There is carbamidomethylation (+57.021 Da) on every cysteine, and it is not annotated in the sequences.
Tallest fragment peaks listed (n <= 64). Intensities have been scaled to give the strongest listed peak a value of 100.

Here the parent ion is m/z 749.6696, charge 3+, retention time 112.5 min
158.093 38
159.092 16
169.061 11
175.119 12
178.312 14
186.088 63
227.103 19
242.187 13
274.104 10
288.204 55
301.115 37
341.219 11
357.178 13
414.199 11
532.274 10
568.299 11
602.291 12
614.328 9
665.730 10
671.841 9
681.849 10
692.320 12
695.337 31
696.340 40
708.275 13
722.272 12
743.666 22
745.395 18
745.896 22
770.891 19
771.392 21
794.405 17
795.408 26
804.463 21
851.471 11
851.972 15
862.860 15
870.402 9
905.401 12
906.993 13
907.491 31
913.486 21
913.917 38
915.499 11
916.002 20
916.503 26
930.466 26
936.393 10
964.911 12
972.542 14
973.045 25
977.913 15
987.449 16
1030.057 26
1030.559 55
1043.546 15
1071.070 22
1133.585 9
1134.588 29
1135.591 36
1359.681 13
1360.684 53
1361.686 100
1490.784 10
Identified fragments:
913.917,y16++
743.666,prec-H2O+++
804.463,y7
987.449,y17++
977.913,b18-H2O++
862.860,b16++
905.401,y16-NH3++
722.272,b13++
692.320,y18+++
274.104,b3
665.730,b12++
936.393,b17++
870.402,y15++
Call: GDTFSCMVGHEALPLAFTQK and a calcium ion in place of two protons (+37.947 Da), position not fixed by the fragments
How sure: low, 40%

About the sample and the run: Sample species: Homo sapiens. The sample: method: Orbitrap Fusion Lumos, trypsin digest, EThcD. Protein cleavage by trypsin. Fragmented by HCD.